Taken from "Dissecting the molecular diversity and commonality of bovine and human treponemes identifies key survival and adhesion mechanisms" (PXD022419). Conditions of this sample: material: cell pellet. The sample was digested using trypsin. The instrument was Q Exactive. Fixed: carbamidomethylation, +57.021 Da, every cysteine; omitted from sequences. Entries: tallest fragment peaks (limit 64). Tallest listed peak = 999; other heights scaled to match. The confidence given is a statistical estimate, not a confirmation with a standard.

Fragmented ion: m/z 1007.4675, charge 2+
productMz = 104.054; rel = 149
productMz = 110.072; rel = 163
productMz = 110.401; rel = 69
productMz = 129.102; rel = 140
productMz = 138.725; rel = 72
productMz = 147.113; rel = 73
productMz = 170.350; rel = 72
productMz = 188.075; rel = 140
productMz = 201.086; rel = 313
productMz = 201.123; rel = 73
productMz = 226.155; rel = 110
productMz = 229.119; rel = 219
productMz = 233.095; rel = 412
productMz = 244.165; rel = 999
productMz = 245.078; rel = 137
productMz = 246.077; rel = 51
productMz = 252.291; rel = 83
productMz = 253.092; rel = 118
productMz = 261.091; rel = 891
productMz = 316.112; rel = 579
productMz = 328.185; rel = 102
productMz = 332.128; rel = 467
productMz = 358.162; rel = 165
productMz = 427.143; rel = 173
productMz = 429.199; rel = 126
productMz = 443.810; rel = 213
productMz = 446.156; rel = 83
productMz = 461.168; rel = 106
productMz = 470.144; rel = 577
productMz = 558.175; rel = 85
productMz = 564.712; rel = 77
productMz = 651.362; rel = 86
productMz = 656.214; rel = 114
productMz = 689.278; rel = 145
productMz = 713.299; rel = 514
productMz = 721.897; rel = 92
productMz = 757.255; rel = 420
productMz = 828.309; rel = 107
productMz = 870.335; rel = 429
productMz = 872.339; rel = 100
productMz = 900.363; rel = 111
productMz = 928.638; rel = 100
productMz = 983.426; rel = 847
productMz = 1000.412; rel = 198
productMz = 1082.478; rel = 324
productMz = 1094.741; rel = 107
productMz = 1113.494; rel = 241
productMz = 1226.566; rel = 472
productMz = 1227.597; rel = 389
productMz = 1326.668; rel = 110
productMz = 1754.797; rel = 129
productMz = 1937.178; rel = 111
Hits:
- MEAEDLVIITADHGCDPK: 99%
Modifications: only the fixed ones | Chemical formula: C84H136N22O31S2 | Cleavages seen: 10 of 17 | Protein: Phosphopentomutase (deoB, A0AAE6M909) | Observed mass: 2012.920 Da | Order not fixed by the main ion series: M1-E2, D5-L6, T10-D12, H13-D16
Peak identities: 147.113 = y1, 244.165 = y2, 713.299 = y6, 1000.412 = y9, 1113.494 = y10, 1226.566 = y11, 261.091 = b2, 332.128 = b3, 461.168 = b4, 689.278 = b6, 129.102 = y1-H2O, 226.155 = y2-H2O, 558.175 = b5-H2O, 233.095 = a2, 201.086 = EA internal, 201.123 = DL-CO internal, 229.119 = DL internal, 245.078 = ED internal, 253.092 = DH internal, 316.112 = AED internal, 328.185 = DLV internal, 358.162 = EDL internal, 429.199 = AEDL internal, 470.144 = DHGC internal, 104.054 = imm M, 110.072 = imm H